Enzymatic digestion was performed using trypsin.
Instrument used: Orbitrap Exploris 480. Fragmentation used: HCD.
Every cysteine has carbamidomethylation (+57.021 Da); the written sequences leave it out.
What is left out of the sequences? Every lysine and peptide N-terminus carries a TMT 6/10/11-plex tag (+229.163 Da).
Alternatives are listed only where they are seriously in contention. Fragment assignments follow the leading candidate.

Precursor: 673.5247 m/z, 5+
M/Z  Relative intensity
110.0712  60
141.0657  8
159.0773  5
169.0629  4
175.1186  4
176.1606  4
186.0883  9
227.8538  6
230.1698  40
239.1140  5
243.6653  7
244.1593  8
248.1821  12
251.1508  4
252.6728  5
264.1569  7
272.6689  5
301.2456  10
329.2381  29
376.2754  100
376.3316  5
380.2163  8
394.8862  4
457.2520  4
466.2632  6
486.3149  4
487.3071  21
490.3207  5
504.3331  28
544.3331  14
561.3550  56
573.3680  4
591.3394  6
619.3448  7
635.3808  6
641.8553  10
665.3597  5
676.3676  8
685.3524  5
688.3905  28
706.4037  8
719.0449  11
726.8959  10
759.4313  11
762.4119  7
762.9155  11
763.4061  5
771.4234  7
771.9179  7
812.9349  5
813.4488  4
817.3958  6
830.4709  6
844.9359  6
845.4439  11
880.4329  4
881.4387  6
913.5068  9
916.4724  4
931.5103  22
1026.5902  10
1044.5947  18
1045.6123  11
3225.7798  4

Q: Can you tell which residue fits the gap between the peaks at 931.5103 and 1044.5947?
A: Observed 113.0844, residue mass 113.0841, matched to leucine or isoleucine (L/I).

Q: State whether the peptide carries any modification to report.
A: Yes, the peptide bears oxidation on M14 and oxidation on M20.

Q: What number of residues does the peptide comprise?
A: The peptide is 28 residues long.

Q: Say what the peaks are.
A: y1 (376.2754), y2 (504.3331), y2^2 (252.6728), y3 (561.3550), b1 (329.2381), b3 (573.3680), b4 (688.3905), b5 (759.4313), b6 (830.4709), b7 (931.5103), b8 (1044.5947), b9^2 (591.3394), b10^2 (641.8553), b13^2 (771.4234), b14^2 (844.9359), b15^2 (880.4329), y2-17 (487.3071), y2-17^2 (244.1593), y3-17 (544.3331), y3-17^2 (272.6689), b7-18 (913.5068), b8-18 (1026.5902), b11-18^2 (676.3676), b12-18^2 (726.8959), b13-18^2 (762.4119), a1 (301.2456), GT-18 internal (141.0657), GT internal (159.0773), GQ internal (186.0883), HT internal (239.1140), LH internal (251.1508), immonium H (110.0712), whole tag (230.1698), b13-18^2 M+1 (762.9155), b13^2 M+1 (771.9179), b14^2 M+1 (845.4439)

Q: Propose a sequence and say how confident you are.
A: {"VPFDAATLHTSTAM(ox)AAQHGM(ox)DDDGTGQK": "99%"}

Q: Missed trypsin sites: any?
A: Count: 0.